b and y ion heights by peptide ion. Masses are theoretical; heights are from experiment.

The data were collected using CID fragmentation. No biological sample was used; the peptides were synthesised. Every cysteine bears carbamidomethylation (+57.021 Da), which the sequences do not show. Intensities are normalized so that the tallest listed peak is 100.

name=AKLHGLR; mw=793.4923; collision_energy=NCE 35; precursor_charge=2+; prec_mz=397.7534
idx;m/z;intensidade;atribuição
1;175.119;5.2;y1
2;200.139;25.0;b2
3;241.645;6.3;y4++
4;254.156;0.1;b5++
5;288.203;1.7;y2
6;298.187;21.2;y5++
7;313.223;15.9;b3
8;345.224;31.1;y3
9;362.235;20.8;y6++
10;450.282;12.9;b4
11;482.283;66.8;y4
12;507.304;0.9;b5
13;595.367;100.0;y5
14;620.388;4.2;b6
15;723.462;0.3;y6
$$$$

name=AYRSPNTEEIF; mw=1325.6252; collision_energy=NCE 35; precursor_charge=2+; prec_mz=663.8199
idx;m/z;intensidade;atribuição
1;235.108;0.4;b2
2;279.170;4.4;y2
3;288.150;0.1;b5++
4;345.172;0.1;b6++
5;391.209;6.5;b3
6;395.696;0.1;b7++
7;408.213;2.0;y3
8;460.217;1.5;b8++
9;478.241;1.7;b4
10;524.738;35.7;b9++
11;537.255;1.7;y4
12;575.294;0.4;b5
13;581.280;100.0;b10++
14;628.301;0.4;y10++
15;638.303;1.0;y5
16;689.337;1.8;b6
17;752.346;0.7;y6
18;790.384;2.9;b7
19;849.399;1.2;y7
20;919.427;7.9;b8
21;936.431;5.5;y8
22;1048.469;22.0;b9
23;1092.532;0.8;y9
24;1161.553;3.7;b10
$$$$

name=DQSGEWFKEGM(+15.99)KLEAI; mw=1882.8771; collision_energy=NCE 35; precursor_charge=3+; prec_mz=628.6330
idx;m/z;intensidade;atribuição
1;203.139;1.3;y2
2;244.093;8.0;b2
3;287.184;0.1;y5++
4;331.125;1.4;b3
5;332.182;0.5;y3
6;360.702;0.1;y6++
7;388.146;0.2;b4
8;389.212;0.4;y7++
9;445.266;0.3;y4
10;453.734;0.3;y8++
11;489.719;0.3;b8++
12;517.189;1.3;b5
13;517.781;3.8;y9++
14;554.241;1.4;b9++
15;573.361;2.1;y5
16;582.751;1.1;b10++
17;591.315;5.8;y10++
18;656.269;0.8;b11++
19;684.355;10.1;y11++
20;703.268;1.3;b6
21;720.317;2.4;b12++
22;720.396;2.4;y6
23;748.876;2.1;y12++
24;776.859;1.2;b13++
25;777.387;29.1;y13++
26;777.417;29.1;y7
27;820.903;100.0;y14++
28;850.337;1.9;b7
29;876.898;27.8;b15++
30;906.460;1.0;y8
31;978.432;0.4;b8
32;1034.555;0.1;y9
33;1107.474;0.2;b9
34;1164.496;0.1;b10
35;1181.623;0.1;y10
36;1311.531;0.1;b11
37;1439.626;0.1;b12
$$$$

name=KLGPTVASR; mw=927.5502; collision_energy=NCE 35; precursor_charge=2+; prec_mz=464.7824
idx;m/z;intensidade;atribuição
1;175.119;4.1;y1
2;242.186;10.1;b2
3;249.158;0.1;b5++
4;262.151;1.5;y2
5;267.156;0.1;y5++
6;299.208;4.5;b3
7;315.682;6.9;y6++
8;333.188;5.6;y3
9;334.211;0.6;b7++
10;344.193;0.9;y7++
11;377.727;0.5;b8++
12;396.261;0.5;b4
13;400.735;2.3;y8++
14;432.257;4.7;y4
15;497.308;0.6;b5
16;533.304;2.6;y5
17;596.377;2.0;b6
18;630.357;17.3;y6
19;667.414;1.4;b7
20;687.378;100.0;y7
21;754.446;2.4;b8
22;800.462;51.7;y8
$$$$

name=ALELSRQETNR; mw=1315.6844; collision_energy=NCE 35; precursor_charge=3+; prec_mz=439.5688
idx;m/z;intensidade;atribuição
1;175.119;0.1;y1
2;185.128;9.2;b2
3;195.608;0.1;y3++
4;289.162;0.3;y2
5;314.171;3.1;b3
6;324.159;0.2;y5++
7;335.698;2.1;b6++
8;390.210;2.1;y3
9;399.727;1.3;b7++
10;402.210;1.7;y6++
11;427.255;3.4;b4
12;445.726;2.9;y7++
13;464.248;1.2;b8++
14;502.268;14.2;y8++
15;514.287;0.6;b5
16;514.772;0.6;b9++
17;519.252;1.1;y4
18;566.789;100.0;y9++
19;571.794;0.1;b10++
20;623.331;1.7;y10++
21;647.311;1.8;y5
22;670.388;0.3;b6
23;798.447;0.1;b7
24;927.489;0.1;b8
$$$$

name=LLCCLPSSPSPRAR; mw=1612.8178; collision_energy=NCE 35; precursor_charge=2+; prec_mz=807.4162
idx;m/z;intensidade;atribuição
1;227.175;1.1;b2
2;246.156;5.9;y2
3;387.206;33.8;b3
4;402.257;4.7;y3
5;429.233;4.4;y8++
6;477.759;31.7;y9++
7;499.310;10.6;y4
8;534.301;22.0;y10++
9;547.237;38.7;b4
10;586.342;4.7;y5
11;614.317;35.1;y11++
12;660.321;28.5;b5
13;683.395;37.7;y6
14;694.332;58.4;y12++
15;720.360;4.7;b13++
16;750.874;100.0;y13++
17;757.374;8.0;b6
18;770.427;17.2;y7
19;844.406;4.2;b7
20;857.459;9.9;y8
21;931.438;5.3;b8
22;954.512;84.3;y9
23;1028.490;1.4;b9
24;1067.596;10.9;y10
25;1115.522;2.6;b10
26;1212.575;5.9;b11
27;1227.626;7.4;y11
28;1368.676;11.9;b12
29;1387.657;2.6;y12
30;1439.713;46.8;b13
31;1500.741;0.4;y13
$$$$

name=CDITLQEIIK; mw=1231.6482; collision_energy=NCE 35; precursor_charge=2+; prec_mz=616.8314
idx;m/z;intensidade;atribuição
1;260.197;5.9;y2
2;276.065;28.9;b2
3;315.695;0.1;y5++
4;372.237;1.3;y6++
5;373.281;5.8;y3
6;389.149;40.0;b3
7;422.761;0.8;y7++
8;479.303;1.5;y8++
9;490.197;12.1;b4
10;502.324;15.9;y4
11;536.816;0.2;y9++
12;603.281;6.4;b5
13;630.382;29.8;y5
14;731.339;5.3;b6
15;743.466;36.8;y6
16;844.514;100.0;y7
17;860.382;4.1;b7
18;957.598;42.6;y8
19;973.466;7.6;b8
20;1072.625;2.9;y9
21;1086.550;11.8;b9
$$$$

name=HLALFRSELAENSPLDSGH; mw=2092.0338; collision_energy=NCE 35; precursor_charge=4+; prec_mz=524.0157
idx;m/z;intensidade;atribuição
1;156.077;1.6;y1
2;208.082;0.4;y4++
3;213.098;1.4;y2
4;218.139;0.1;b4++
5;251.150;3.9;b2
6;264.624;0.4;y5++
7;300.130;6.9;y3
8;313.151;100.0;y6++
9;322.187;0.7;b3
10;356.538;8.7;b9+++
11;356.667;8.7;y7++
12;369.724;1.3;b6++
13;380.217;2.6;b10+++
14;413.688;4.8;y8++
15;415.157;27.7;y4
16;423.231;6.1;b11+++
17;435.271;1.4;b4
18;461.246;6.0;b12+++
19;478.209;9.2;y9++
20;490.256;45.4;b13+++
21;504.574;16.0;y14+++
22;528.241;5.6;y5
23;534.303;9.8;b9++
24;553.597;0.6;y15+++
25;560.302;3.7;b15+++
26;569.822;20.2;b10++
27;570.270;20.2;y11++
28;582.340;0.7;b5
29;591.292;0.8;y16+++
30;614.971;0.5;y17+++
31;625.294;67.0;y6
32;634.343;33.2;b11++
33;634.791;33.2;y12++
34;646.662;4.4;b18+++
35;652.666;0.7;y18+++
36;678.307;1.1;y13++
37;691.365;54.6;b12++
38;712.326;6.1;y7
39;734.881;80.2;b13++
40;756.358;0.2;y14++
41;783.407;1.3;b14++
42;826.369;1.4;y8
43;839.949;0.3;b15++
44;897.463;0.2;b16++
45;954.516;0.3;b8
46;955.412;0.4;y9
47;1067.600;0.3;b9
48;1139.533;0.2;y11
49;1267.679;0.2;b11
$$$$